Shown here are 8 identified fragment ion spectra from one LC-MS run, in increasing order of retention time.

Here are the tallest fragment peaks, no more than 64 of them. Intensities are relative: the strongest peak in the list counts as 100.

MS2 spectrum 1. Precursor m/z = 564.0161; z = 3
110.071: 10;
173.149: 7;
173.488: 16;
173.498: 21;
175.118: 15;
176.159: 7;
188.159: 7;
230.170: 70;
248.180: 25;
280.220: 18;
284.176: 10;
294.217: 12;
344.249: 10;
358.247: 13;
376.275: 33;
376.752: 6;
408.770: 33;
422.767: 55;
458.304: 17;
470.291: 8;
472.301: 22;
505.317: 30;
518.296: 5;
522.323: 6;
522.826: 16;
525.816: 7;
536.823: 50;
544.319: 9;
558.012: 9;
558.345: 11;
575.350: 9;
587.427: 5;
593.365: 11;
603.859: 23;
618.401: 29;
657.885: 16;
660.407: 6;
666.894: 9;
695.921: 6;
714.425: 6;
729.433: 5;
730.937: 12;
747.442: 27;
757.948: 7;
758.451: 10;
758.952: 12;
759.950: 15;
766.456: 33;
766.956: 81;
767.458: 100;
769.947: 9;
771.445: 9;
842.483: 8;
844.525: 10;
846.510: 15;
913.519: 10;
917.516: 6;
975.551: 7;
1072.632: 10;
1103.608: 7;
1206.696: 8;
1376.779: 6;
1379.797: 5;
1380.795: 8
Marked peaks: 230.170: tag ion, 294.217: b1^2+, 358.247: b2^2+, 376.275: y1, 422.767: b3^2+, 472.301: b4^2+, 505.317: y2, 536.823: b5^2+, 558.012: prec-H2O^3+, 558.345: prec-NH3^3+, 587.427: b1, 593.365: b6^2+, 618.401: y3, 657.885: b7^2+, 729.433: y4-H2O, 747.442: y4, 844.525: b3, 846.510: y5, 975.551: y6, 1072.632: b5, 1103.608: y7
Suggested sequence: (+229.16)-K(+229.16)QEVEIEK(+229.16)
P(correct): 99%
Monoisotopic mass: 1689.0281 Da
Precursor error: -1.0 ppm
Share of listed intensity explained: 41%
Stretches of unproven order: none

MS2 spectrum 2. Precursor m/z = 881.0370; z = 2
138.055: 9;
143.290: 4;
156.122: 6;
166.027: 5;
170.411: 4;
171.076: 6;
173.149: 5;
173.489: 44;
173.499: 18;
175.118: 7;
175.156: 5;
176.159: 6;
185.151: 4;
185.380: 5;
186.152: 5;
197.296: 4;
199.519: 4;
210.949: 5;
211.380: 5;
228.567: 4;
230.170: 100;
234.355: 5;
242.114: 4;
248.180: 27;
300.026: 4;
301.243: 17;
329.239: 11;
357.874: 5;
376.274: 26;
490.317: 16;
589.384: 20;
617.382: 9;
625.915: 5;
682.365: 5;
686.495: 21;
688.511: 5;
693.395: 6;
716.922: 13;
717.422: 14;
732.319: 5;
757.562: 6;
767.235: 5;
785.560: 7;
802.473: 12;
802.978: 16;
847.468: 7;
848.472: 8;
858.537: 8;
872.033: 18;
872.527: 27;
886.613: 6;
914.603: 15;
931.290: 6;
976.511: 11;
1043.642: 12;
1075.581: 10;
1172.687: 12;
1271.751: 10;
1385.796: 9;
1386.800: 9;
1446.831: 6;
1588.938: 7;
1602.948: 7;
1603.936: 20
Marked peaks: 230.170: tag ion, 301.243: a1, 329.239: b1, 376.274: y1, 490.317: y2, 589.384: y3, 686.495: b2, 716.922: y8^2+, 717.422: y8^2+ isotope, 757.562: a3, 785.560: b3, 847.468: y5, 872.033: prec-H2O^2+, 872.527: prec-NH3^2+, 886.613: a4, 914.603: b4, 976.511: y6, 1043.642: b5, 1075.581: y7, 1172.687: b6, 1271.751: b7, 1385.796: b8, 1386.800: b8 isotope
Suggested sequence: (+229.16)-VK(+229.16)VEEEVNK(+229.16)
P(correct): 99%
Monoisotopic mass: 1760.0652 Da
Precursor error: -3.3 ppm
Share of listed intensity explained: 54%
From protein: Myomesin-3 (MYOM3, A0A4X1VZ22)
Protein's organism: Sus scrofa
Stretches of unproven order: none

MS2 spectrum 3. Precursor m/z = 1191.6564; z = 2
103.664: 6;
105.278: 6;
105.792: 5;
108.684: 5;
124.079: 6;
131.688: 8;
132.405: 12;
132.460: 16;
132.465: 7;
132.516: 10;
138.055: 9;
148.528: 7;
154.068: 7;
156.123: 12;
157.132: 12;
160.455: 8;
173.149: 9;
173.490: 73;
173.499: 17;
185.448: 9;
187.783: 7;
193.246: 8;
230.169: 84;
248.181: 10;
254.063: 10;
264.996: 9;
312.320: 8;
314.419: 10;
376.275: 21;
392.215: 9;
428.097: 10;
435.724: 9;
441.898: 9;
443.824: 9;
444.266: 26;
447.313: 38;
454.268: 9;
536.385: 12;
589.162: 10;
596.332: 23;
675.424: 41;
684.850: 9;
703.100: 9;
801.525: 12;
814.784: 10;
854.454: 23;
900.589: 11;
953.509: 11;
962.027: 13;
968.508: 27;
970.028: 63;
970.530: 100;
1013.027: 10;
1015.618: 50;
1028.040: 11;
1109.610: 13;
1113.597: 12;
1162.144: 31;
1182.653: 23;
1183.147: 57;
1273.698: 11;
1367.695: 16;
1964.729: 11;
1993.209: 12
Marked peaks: 230.169: tag ion, 376.275: y1, 444.266: b2, 447.313: y2, 675.424: y4, 801.525: b3, 854.454: b10^2+, 900.589: b4, 953.509: y6, 968.508: b12^2+, 970.028: y12^2+, 970.530: y12^2+ isotope, 1015.618: b5, 1109.610: y7, 1182.653: prec-H2O^2+, 1183.147: prec-NH3^2+, 1273.698: b7, 1367.695: y9
Suggested sequence: (+229.16)-VDK(+229.16)VDEERYDVEAK(+229.16)
P(correct): 99%
Monoisotopic mass: 2381.3047 Da
Precursor error: -2.7 ppm
Share of listed intensity explained: 54%
From protein: Troponin I, cardiac muscle (TNNI3, A0A8D1N9E9)
Protein's organism: Sus scrofa
Stretches of unproven order: V1-D2, Y9-D10, V11-E12

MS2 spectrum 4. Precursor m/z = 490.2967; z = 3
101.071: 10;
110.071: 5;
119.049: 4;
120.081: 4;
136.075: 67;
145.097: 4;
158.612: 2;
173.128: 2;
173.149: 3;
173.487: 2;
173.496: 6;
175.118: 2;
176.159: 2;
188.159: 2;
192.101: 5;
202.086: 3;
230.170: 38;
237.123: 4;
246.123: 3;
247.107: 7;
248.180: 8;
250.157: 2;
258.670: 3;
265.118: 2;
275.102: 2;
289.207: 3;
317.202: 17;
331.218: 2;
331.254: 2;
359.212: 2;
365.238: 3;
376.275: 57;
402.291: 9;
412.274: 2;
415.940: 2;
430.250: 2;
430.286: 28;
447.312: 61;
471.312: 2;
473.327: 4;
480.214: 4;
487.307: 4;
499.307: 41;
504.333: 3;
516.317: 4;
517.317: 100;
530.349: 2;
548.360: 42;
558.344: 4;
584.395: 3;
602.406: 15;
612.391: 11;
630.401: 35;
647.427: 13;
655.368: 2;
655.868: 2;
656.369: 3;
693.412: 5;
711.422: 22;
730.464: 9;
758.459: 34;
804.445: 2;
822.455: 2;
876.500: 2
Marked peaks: 101.071: imm Q, 136.075: imm Y, 230.170: tag ion, 237.123: int. YT-CO, 247.107: int. YT-H2O, 265.118: int. YT, 289.207: a1, 317.202: b1, 376.275: y1, 402.291: a2, 412.274: b2-H2O, 430.286: b2, 447.312: y2, 499.307: b3-H2O, 517.317: b3, 530.349: y3-H2O, 548.360: y3, 602.406: a4, 612.391: b4-H2O, 630.401: b4, 693.412: y4-H2O, 711.422: y4, 730.464: a5, 758.459: b5, 822.455: y5-NH3
Suggested sequence: (+229.16)-SLSLQYTAK(+229.16)
P(correct): 99%
Monoisotopic mass: 1467.8703 Da
Precursor error: -1.4 ppm
Share of listed intensity explained: 83%
Stretches of unproven order: none

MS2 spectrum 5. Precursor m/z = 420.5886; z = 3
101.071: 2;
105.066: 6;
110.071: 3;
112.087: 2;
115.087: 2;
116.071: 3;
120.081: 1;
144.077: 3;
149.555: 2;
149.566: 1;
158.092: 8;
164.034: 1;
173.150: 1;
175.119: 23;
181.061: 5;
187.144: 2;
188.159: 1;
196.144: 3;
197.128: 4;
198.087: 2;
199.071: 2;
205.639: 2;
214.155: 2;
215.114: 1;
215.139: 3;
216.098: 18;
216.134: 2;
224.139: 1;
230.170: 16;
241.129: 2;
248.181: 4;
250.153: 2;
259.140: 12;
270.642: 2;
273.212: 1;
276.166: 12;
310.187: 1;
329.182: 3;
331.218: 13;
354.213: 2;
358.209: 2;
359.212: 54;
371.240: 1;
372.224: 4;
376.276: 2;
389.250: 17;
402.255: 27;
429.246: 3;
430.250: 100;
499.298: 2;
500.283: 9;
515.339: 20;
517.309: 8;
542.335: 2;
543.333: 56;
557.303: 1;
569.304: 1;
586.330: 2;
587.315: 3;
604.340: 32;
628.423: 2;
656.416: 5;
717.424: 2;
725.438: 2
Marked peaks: 101.071: imm Q, 112.087: imm R-NH3, 158.092: y1-NH3, 175.119: y1, 187.144: int. LT-CO, 197.128: int. LT-H2O, 198.087: int. SQ-H2O, 215.139: int. LT, 216.098: int. SQ, 230.170: tag ion, 250.153: y4-H2O^2+, 259.140: y2-NH3, 276.166: y2, 329.182: int. ISQ, 331.218: a1, 359.212: b1, 371.240: y3-H2O, 372.224: y3-NH3, 389.250: y3, 402.255: a2, 430.250: b2, 499.298: y4-H2O, 500.283: y4-NH3, 515.339: a3, 517.309: y4, 543.333: b3, 586.330: y5-H2O, 587.315: y5-NH3, 604.340: y5, 628.423: a4, 656.416: b4, 717.424: y6, 725.438: b5-H2O
Suggested sequence: (+229.16)-EALISQLTR
P(correct): 99%
Monoisotopic mass: 1258.7448 Da
Precursor error: -0.7 ppm
Share of listed intensity explained: 88%
Stretches of unproven order: none

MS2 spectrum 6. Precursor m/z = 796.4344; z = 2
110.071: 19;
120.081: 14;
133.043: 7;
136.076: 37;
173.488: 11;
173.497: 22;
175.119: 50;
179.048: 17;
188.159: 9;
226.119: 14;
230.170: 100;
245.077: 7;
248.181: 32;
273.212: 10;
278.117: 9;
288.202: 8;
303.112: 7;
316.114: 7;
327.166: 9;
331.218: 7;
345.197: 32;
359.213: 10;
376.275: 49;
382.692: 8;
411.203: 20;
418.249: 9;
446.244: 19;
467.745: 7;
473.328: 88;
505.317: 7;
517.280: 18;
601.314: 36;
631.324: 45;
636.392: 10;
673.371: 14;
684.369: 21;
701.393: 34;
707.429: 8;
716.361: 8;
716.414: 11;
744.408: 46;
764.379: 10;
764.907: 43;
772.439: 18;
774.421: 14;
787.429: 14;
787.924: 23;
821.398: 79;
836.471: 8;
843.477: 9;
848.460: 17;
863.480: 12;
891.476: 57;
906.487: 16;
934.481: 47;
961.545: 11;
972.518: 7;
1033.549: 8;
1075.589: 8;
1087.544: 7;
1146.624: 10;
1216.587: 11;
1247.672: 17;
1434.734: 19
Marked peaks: 120.081: imm F, 175.119: y1, 230.170: tag ion, 288.202: y2, 327.166: int. PQT, 345.197: b1, 418.249: a2, 446.244: b2, 517.280: b3, 631.324: b4, 684.369: y6-NH3, 701.393: y6, 716.414: a5, 744.408: b5, 787.429: prec-H2O^2+, 787.924: prec-NH3^2+, 848.460: y7, 863.480: a6, 891.476: b6, 961.545: y8, 1075.589: y9, 1146.624: y10, 1247.672: y11
Suggested sequence: (+229.16)-DTANLFPQTSLR
P(correct): 99%
Monoisotopic mass: 1590.8569 Da
Precursor error: -1.6 ppm
Share of listed intensity explained: 43%
Stretches of unproven order: P7-S10
Another precursor seems to contribute: (+229.16)-EGGQYGLVAAC(+57.02)AAGGQGHAM(+15.99)IVEAYPK(+229.16)/4 at m/z 795.65, with 376.275: y1, 473.328: y2, 601.314: b4, 636.392: y3, 707.429: y4, 764.379: b5, 821.398: b6, 836.471: y5, 934.481: b7, 1033.549: b8

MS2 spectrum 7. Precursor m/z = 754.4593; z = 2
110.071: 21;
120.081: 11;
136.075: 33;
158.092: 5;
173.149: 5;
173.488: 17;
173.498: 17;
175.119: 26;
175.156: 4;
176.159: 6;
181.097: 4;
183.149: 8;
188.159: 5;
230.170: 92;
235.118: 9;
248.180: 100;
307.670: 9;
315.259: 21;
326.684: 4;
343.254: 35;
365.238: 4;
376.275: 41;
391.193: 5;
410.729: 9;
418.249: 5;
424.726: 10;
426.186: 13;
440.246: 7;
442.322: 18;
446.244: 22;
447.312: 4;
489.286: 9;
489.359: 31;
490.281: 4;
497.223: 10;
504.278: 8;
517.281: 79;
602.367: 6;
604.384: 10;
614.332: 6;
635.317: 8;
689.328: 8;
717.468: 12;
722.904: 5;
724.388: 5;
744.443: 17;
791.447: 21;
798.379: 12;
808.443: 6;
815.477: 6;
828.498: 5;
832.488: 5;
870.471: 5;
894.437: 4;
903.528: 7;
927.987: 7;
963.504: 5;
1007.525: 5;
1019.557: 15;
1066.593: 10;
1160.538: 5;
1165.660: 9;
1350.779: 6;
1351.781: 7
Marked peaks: 136.075: imm Y, 230.170: tag ion, 315.259: a1, 343.254: b1, 376.275: y1, 442.322: b2, 489.359: y2, 604.384: y3, 717.468: y4, 791.447: b5, 815.477: y5-NH3, 832.488: y5, 903.528: y6, 1019.557: b7, 1066.593: y7, 1165.660: y8
Suggested sequence: (+229.16)-IVYADIDLK(+229.16)
P(correct): 99%
Monoisotopic mass: 1506.9063 Da
Precursor error: -1.5 ppm
Share of listed intensity explained: 39%
Stretches of unproven order: none

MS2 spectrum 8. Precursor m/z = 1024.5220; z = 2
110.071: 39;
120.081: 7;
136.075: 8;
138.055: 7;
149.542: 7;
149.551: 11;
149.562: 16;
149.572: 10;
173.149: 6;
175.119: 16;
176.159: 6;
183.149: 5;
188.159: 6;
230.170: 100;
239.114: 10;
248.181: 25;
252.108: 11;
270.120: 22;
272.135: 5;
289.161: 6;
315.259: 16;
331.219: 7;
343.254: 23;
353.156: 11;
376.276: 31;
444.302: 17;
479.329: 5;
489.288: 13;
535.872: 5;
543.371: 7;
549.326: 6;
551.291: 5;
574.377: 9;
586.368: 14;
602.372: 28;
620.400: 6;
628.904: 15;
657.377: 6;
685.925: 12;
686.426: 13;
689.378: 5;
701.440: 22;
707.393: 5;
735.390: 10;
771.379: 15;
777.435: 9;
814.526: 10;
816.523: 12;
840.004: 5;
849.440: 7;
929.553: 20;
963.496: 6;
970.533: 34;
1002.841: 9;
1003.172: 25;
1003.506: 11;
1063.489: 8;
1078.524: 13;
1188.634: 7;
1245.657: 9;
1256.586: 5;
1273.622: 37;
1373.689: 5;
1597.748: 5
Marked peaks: 120.081: imm F, 175.119: y1, 230.170: tag ion, 315.259: a1, 343.254: b1, 444.302: b2, 586.368: y5, 777.435: b5, 963.496: b7, 970.533: y9, 1078.524: b8
Suggested sequence: (+229.16)-ITAFDADDPATDNALLR
P(correct): 90%
Monoisotopic mass: 2047.0425 Da
Precursor error: -6.4 ppm
Share of listed intensity explained: 29%
Stretches of unproven order: A3-D5, A6-D7, P9-D12, N13-L16
Another precursor seems to contribute: (+229.16)-YGVGEPLESAPVLMK(+229.16)/2 at m/z 1024.58, with 376.276: y1, 549.326: b3, 620.400: y3, 735.390: b5, 816.523: y5

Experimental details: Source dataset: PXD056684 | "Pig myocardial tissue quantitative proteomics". Sample source (organism): Sus scrofa domesticus. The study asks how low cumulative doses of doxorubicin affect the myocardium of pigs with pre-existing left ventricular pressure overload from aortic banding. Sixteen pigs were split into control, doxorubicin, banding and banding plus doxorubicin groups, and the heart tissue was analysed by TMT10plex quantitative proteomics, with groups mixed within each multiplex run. Recorded for this sample: strain: Large White; material: myocardial tissue. Enzyme used for proteolysis: trypsin. The measurements used Orbitrap Fusion as the mass spectrometer and HCD for fragmentation.